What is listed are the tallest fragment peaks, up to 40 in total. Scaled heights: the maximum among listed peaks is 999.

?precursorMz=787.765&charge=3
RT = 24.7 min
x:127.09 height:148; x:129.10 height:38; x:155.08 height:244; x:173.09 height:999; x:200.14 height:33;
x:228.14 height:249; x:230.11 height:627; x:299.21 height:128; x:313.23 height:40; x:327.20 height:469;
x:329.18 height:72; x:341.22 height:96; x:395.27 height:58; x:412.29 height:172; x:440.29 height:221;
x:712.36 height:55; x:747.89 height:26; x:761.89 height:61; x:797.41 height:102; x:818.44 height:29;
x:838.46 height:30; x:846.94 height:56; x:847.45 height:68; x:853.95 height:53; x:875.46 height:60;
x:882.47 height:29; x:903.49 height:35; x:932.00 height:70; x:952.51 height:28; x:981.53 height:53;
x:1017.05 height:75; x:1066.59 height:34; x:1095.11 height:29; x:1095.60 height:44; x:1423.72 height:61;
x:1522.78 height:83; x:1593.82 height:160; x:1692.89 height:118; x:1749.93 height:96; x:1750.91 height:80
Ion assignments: 173.09 -> y2 +PG, 230.11 -> y3 +G, 329.18 -> y4 +V, 228.14 -> b3 +GGI, 327.20 -> b4 +V, 440.29 -> b5 +L, 1095.60 -> b11, 882.47 -> b17++, 932.00 -> b18++ +V, 981.53 -> b19++ +V, 1017.05 -> b20++ +A, 1066.59 -> b21++ +V, 1095.11 -> b22++ +G, 155.08 -> y2-H2O, 200.14 -> a3, 299.21 -> a4, 412.29 -> a5
Shortlist:
1. GGIVLPETAKEKPQEGEVVAVGPG | fairly high
Modified residues: none | Calculated monoisotopic mass: 2360.2587 Da | Explained intensity: 69% | Cleavages seen: 10 of 23 | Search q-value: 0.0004 | Source protein: Co-chaperonin GroES (groES, A0A1M6E6F8) | Residues: 23-46 | Precursor neutral mass: 2360.273 Da | Cleavage: one end was not made by the enzyme | Order taken from the database: G1-I3, P6-E11, K12-E17, P23-G24

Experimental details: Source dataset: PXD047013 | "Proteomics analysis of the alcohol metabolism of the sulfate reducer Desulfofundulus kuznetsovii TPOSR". Organism(s): Desulfofundulus sp. TPOSR. Experimental condition: strain: TPOSR (DSM 110707); genome: GCF_011393055.1; material: cells; treatment: methanol (20 mM) as electron donor; time: mid-exponential phase. Proteolysis: trypsin. The instrument in this experiment was Orbitrap Exploris 480; ions were fragmented by HCD.